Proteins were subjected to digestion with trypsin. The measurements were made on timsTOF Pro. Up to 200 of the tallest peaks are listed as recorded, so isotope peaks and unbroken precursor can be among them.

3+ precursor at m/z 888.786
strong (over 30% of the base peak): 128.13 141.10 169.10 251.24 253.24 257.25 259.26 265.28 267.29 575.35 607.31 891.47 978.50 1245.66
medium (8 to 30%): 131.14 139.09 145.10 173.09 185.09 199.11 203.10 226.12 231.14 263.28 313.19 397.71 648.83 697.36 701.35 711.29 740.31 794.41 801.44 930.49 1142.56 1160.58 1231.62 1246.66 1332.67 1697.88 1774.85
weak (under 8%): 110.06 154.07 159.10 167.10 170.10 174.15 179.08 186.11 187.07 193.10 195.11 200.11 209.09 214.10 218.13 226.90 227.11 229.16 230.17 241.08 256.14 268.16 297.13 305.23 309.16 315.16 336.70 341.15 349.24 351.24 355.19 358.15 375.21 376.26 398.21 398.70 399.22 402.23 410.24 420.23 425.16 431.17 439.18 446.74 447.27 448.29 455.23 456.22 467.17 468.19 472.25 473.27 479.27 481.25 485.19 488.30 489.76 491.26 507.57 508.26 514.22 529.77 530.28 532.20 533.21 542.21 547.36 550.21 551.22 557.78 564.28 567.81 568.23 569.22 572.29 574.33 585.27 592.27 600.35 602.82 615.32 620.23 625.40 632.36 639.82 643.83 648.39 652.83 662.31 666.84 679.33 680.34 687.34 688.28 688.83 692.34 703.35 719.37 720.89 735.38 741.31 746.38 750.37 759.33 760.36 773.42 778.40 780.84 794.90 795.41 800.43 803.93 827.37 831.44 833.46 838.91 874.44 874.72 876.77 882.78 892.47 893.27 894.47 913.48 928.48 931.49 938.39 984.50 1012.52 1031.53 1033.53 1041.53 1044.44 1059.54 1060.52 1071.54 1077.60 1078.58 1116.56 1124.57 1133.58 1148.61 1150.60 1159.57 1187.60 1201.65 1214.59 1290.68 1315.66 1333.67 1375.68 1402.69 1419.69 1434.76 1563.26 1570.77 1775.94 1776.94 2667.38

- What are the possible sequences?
  [TMTpro]-AAQPEEETATSPAVSPPPQPAER [very strong, 99%]

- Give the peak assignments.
  tag reporter: 128.13
tag reporter: 131.14
internal PA-CO: 141.10
internal TA-CO: 145.10
internal PA: 169.10
internal TA: 173.09
internal SP: 185.09
internal PP: 195.11
internal QP: 226.12
b1: 376.26
y7++: 397.71
y7++ isotope: 398.21
internal PPPQ: 420.23
y4-NH3: 455.23
y4: 472.25
y9-NH3++: 481.25
internal PEEE: 485.19
y9++: 489.76
y10-H2O++: 530.28
a3: 547.36
b3: 575.35
y13++: 666.84
y6: 697.36
y7: 794.41
y16-NH3++: 794.90
y7 isotope: 795.41
b5: 801.44
y8-NH3: 874.44
p-H2O+++: 882.78
y8: 891.47
y8 isotope: 892.47
b6-NH3: 913.48
b6: 930.49
b6 isotope: 931.49
y9: 978.50
b7-H2O: 1041.53
b7: 1059.54
y10-NH3: 1060.52
b8-H2O: 1142.56
y11: 1148.61
b8: 1160.58
b9-NH3: 1214.59
b9: 1231.62
y12: 1245.66
y12 isotope: 1246.66
y13-NH3: 1315.66
b10: 1332.67
b10 isotope: 1333.67
b11-NH3: 1402.69
b11: 1419.69
b13-NH3: 1570.77

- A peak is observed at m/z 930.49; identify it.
  m/z 930.49 is labelled b6, which refers to the first 6 residues (AAQPEE), charge 1+.

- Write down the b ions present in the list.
  b1, b3, b5, b6, b7, b8, b9, b10 and b11.

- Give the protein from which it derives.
  Eukaryotic translation initiation factor 3 subunit B (Eif3b, A0A3L7HQ14), residues 63 to 85.

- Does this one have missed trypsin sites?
  None were missed.